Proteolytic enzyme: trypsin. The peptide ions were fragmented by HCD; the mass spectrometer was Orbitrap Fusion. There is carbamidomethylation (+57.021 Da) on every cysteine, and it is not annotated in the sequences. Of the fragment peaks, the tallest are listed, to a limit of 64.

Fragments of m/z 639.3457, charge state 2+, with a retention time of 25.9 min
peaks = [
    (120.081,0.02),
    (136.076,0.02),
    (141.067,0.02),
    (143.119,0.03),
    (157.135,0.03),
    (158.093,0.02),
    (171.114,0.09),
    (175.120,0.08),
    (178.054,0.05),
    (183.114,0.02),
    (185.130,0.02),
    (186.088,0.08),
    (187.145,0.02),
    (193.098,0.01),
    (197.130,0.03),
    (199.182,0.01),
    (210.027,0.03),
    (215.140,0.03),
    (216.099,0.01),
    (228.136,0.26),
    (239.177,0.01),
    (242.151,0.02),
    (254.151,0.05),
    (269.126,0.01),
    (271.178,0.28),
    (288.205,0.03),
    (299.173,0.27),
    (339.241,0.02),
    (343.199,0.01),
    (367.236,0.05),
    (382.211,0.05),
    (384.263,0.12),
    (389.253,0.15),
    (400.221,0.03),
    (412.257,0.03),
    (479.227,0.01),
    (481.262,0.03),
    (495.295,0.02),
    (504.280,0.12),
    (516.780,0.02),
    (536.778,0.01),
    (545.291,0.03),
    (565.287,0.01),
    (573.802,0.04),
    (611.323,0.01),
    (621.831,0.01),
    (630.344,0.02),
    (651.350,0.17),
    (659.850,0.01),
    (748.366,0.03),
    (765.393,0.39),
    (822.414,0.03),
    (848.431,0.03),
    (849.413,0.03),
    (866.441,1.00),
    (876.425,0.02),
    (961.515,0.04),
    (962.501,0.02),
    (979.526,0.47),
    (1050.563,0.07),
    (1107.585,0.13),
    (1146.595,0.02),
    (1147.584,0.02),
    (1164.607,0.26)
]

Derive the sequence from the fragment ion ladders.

At charge 2+, a precursor m/z of 639.3457 gives a neutral mass of 1276.677 Da.

y series (read from the C-terminus; start 19.018, water plus a proton):
y1 175.120: +156.102 = R
y2 288.205: +113.085 = L/I
y3 389.253: +101.048 = T
y4 504.280: +115.027 = D
y5 651.350: +147.070 = F
y6 765.393: +114.043 = N
y7 866.441: +101.048 = T
y8 979.526: +113.085 = L/I
y9 1050.563: +71.037 = A
y10 1107.585: +57.022 = G
y11 1164.607: +57.022 = G
From the last y ion to the whole peptide (MH+): 113.08 = L/I

Start at 1.007 (a proton) and follow the b series from the N-terminus:
b2 171.114: +170.107 = a gap, perhaps A + V, or G + L/I
b3 228.136: +57.022 = G
b4 299.173: +71.037 = A
b5 412.257: +113.084 = L/I

Result: LGGALTNFDTIR, 1276.678 Da (calculated). The ladders do not distinguish L from I.

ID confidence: secure
Ion assignments: 120.081 (Imm-F), 143.119 (a2), 157.135 (internal AL-CO), 158.093 (y1-NH3), 171.114 (b2), 175.120 (y1), 185.130 (internal AL), 186.088 (internal GGA), 187.145 (internal LT-CO), 197.130 (internal LT-H2O), 215.140 (internal LT), 216.099 (internal TN), 228.136 (b3), 242.151 (internal GAL), 271.178 (y2-NH3), 288.205 (y2), 299.173 (b4), 343.199 (internal GALT), 384.263 (a5), 389.253 (y3), 400.221 (internal ALTN), 412.257 (b5), 481.262 (y8-H2O++), 495.295 (b6-H2O), 504.280 (y4), 516.780 (y9-H2O++), 545.291 (y10-H2O++), 573.802 (y11-H2O++), 630.344 (p-H2O++), 651.350 (y5), 748.366 (y6-NH3), 765.393 (y6), 848.431 (y7-H2O), 849.413 (y7-NH3), 866.441 (y7), 961.515 (y8-H2O), 962.501 (y8-NH3), 979.526 (y8), 1050.563 (y9), 1107.585 (y10), 1146.595 (y11-H2O), 1147.584 (y11-NH3), 1164.607 (y11)